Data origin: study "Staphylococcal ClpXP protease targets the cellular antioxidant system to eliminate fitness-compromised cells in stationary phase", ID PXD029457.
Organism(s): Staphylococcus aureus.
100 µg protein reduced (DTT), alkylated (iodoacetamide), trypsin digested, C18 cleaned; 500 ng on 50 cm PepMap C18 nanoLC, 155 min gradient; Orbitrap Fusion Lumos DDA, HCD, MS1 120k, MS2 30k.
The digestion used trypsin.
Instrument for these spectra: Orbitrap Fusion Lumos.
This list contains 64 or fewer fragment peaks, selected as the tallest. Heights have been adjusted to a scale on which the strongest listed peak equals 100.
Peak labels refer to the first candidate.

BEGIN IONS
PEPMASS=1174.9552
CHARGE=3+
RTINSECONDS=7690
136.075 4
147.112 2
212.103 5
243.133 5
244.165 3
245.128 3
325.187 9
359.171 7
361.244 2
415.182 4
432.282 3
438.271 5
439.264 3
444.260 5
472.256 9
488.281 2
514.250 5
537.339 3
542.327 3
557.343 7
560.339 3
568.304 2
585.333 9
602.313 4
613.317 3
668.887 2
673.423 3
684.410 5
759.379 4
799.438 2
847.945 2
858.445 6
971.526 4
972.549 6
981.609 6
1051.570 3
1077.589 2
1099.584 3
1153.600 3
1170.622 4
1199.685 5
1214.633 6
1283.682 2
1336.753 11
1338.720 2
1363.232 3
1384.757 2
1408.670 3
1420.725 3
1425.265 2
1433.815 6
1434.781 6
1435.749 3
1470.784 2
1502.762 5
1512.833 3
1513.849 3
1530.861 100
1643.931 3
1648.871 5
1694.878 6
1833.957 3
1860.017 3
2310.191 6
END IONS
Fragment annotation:
- 147.112: y1
- 361.244: y3
- 432.282: y4
- 560.339: y5
- 673.423: y6
- 1199.685: y11
- 1336.753: y12
- 668.887: y12 2+
- 1433.815: y13
- 1530.861: y14
- 1643.931: y15
- 1860.017: y17
- 245.128: b2
- 359.171: b3
- 472.256: b4
- 585.333: b5
- 684.410: b6
- 799.438: b7
- 1214.633: b12
- 542.327: y5-H2O
- 1512.833: y14-H2O
- 1513.849: y14-NH3
- 568.304: b5-NH3
- 1283.682: b13-H2O
- 444.260: a4
- 557.343: a5
- 212.103: int(PN)
- 325.187: int(PNL)
- 438.271: int(PNLL)
- 537.339: int(PNLLV)
- 136.075: imm Y
Proposed peptide: FPNLLVN[Deamidated]GSTGISAGYATDIPPHNLAEVIQATLK - 95%
Calculated mass: 3521.8406 Da
Error: +0.9 ppm
Intensity explained: 66%
Cleavages seen: 18 of 33
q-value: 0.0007
Residues whose order the peaks leave open: F1-P2, G8-I12, S13-A17, T18-D19, N24-V28, T32-L33